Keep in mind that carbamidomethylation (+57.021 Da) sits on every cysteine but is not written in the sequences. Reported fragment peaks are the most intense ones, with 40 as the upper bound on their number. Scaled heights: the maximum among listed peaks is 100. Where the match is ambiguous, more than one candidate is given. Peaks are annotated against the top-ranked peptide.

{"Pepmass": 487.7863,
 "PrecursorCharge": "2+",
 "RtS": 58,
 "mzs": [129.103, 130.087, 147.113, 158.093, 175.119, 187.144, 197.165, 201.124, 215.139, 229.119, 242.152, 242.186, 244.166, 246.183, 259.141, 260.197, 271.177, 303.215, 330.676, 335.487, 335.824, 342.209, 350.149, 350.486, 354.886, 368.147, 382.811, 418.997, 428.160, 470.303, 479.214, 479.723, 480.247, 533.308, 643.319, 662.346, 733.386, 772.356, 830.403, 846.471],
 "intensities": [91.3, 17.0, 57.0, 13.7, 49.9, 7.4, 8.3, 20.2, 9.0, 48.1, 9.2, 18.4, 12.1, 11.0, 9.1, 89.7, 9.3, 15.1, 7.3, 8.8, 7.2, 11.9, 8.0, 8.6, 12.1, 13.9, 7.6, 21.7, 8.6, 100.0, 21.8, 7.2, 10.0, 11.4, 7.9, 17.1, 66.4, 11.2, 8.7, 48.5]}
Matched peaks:
ion	m/z
y1 +R	175.119
y2 +K	303.215
y4 +TE	533.308
y5 +E	662.346
y6 +A	733.386
y7 +L	846.471
b2 +KL	242.186
y1-NH3	158.093
Sequences that fit:
1) KLAETEKR | 99%
Molecular formula: C41H75N13O14
Theoretical neutral mass: 973.5556 Da
Explained intensity: 26%
From protein: Rabankyrin-5 (ANKFY1, Q9P2R3)
Location: 26-33
Taxon: Homo sapiens
Neutral mass: 973.558 Da
Residues the ladder does not order: T5-E6

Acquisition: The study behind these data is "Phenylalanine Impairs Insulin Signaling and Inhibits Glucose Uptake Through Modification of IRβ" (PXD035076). Sample species: Homo sapiens. The study asks whether phenylalanine impairs insulin signalling by modifying the insulin receptor. FLAG-tagged insulin receptor was expressed in HepG2 cells grown without or with methyl-phenylalanine, immunoprecipitated and analysed by LC-MS/MS to detect phenylalanylation of lysine 1057/1079 of the receptor beta chain. Experimental condition: strain: HepG2; material: cells; genotype: ectopic expression of FLAG-tagged insulin receptor; extract: anti-FLAG immunoprecipitation of insulin receptor, on-bead trypsin digest. Proteins were proteolysed with trypsin. Acquired on Orbitrap Fusion Lumos with HCD.